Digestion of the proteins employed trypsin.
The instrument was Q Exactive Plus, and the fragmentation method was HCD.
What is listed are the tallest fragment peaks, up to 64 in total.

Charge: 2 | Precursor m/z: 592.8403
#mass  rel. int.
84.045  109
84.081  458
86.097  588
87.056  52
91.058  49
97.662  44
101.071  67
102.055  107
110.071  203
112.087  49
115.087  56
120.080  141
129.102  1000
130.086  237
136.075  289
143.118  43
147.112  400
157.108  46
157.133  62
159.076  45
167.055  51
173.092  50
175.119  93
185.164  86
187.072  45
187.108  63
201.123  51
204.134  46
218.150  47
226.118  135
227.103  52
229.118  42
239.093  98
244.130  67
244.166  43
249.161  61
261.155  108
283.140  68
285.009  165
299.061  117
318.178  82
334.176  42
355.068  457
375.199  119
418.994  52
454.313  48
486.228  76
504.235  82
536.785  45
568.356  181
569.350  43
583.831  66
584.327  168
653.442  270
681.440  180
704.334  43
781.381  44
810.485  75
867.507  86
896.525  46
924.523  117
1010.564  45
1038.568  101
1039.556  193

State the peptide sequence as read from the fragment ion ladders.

Since the precursor at m/z 592.8403 has charge 2+, its neutral mass is 1183.666 Da.

Take water plus a proton (19.018) as the start and read the y series from the C-terminus:
y1 147.112: +128.094 = K
y2 261.155: +114.043 = N
y3 318.178: +57.023 = G
y4 375.199: +57.021 = G
y5 504.235: +129.036 = E
Beyond the last y ion, up to the whole peptide (MH+): 680.44 = a gap that this step does not resolve

b series, reading in from the N-terminus, initial value a proton (1.007):
b 454.313: +453.306 = a gap that this step does not resolve
b 568.356: +114.043 = N
b 681.440: +113.084 = L/I
b 810.485: +129.045 = E
b 867.507: +57.022 = G
b 924.523: +57.016 = G
b 1038.568: +114.045 = N
How far from the last b ion to MH+ minus water? 128.09 = K

Result: [453.306 Da]NLEGGNK, incomplete where a mass is shown. Each L may be isoleucine.

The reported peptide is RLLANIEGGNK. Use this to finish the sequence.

- RLLA: calculated 453.306, observed 453.306
Whole peptide: calculated 1183.667 Da, measured 1183.666.

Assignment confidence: firm, 99%
Fragment matches:
* 147.112 = y1
* 261.155 = y2
* 318.178 = y3
* 375.199 = y4
* 504.235 = y5
* 454.313 = b4
* 568.356 = b5
* 681.440 = b6
* 810.485 = b7
* 867.507 = b8
* 924.523 = b9
* 1038.568 = b10
* 129.102 = y1-H2O
* 130.086 = y1-NH3
* 244.130 = y2-NH3
* 486.228 = y5-H2O
* 1010.564 = y10-H2O
* 653.442 = a6
* 896.525 = a9
* 583.831 = precursor-H2O++
* 584.327 = precursor-NH3++
* 84.045 = imm E-H2O
* 84.081 = imm K-NH3
* 86.097 = imm L/I
* 87.056 = imm N
* 102.055 = imm E
* 112.087 = imm R-NH3